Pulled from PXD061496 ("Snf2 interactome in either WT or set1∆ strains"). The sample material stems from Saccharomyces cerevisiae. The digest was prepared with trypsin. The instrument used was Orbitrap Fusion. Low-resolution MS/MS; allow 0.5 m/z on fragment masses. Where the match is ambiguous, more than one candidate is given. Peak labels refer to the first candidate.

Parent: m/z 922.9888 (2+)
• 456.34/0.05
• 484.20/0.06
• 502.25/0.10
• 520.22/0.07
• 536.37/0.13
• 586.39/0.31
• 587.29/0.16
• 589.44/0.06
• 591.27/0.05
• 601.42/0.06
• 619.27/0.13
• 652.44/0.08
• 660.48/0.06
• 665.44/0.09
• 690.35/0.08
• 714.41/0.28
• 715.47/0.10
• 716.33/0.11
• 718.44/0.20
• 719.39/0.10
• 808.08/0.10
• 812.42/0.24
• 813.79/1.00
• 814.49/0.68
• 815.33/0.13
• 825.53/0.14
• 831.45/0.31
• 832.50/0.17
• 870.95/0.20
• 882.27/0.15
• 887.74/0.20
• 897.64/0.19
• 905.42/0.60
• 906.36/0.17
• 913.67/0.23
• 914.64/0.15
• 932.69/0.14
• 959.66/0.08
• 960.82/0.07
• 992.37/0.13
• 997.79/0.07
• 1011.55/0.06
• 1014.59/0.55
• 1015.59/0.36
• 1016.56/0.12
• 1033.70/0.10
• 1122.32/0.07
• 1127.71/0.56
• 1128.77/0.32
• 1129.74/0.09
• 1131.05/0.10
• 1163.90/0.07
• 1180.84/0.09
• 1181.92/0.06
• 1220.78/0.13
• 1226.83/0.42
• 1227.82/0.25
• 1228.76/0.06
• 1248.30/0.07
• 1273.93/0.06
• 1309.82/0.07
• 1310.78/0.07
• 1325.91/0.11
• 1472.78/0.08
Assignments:
| m/z | ion |
|---|---|
| 502.25 | b(5)-H2O+ |
| 520.22 | b(5)+ |
| 536.37 | y(4)+ |
| 591.27 | a(6)+ |
| 601.42 | b(6)-H2O+ |
| 619.27 | b(6)+ |
| 665.44 | y(5)+ |
| 690.35 | a(7)+ |
| 718.44 | b(7)+ |
| 719.39 | b(7)+ 13C |
| 812.42 | y(6)+ |
| 831.45 | b(8)+ |
| 832.50 | b(8)+ 13C |
| 887.74 | y(15)++ |
| 913.67 | y(7)+ |
| 914.64 | y(7)+ 13C |
| 932.69 | b(9)+ |
| 997.79 | y(8)-NH3+ |
| 1014.59 | y(8)+ |
| 1015.59 | y(8)+ 13C |
| 1033.70 | b(10)+ |
| 1127.71 | y(9)+ |
| 1128.77 | y(9)+ 13C |
| 1180.84 | b(11)+ |
| 1181.92 | b(11)+ 13C |
| 1226.83 | y(10)+ |
| 1227.82 | y(10)+ 13C |
| 1309.82 | b(12)+ |
| 1325.91 | y(11)+ |
| 1472.78 | b(13)+ |
Candidate sequences:
- AGEFDVVLTTFEYIIK 0.99
Mods: none
Formula: C88H133N17O26
Error: +1.2 ppm
Bonds covered: 10 of 15
Protein match: Transcription regulatory protein SNF2 (SNF2, P22082)
Residues: 863-878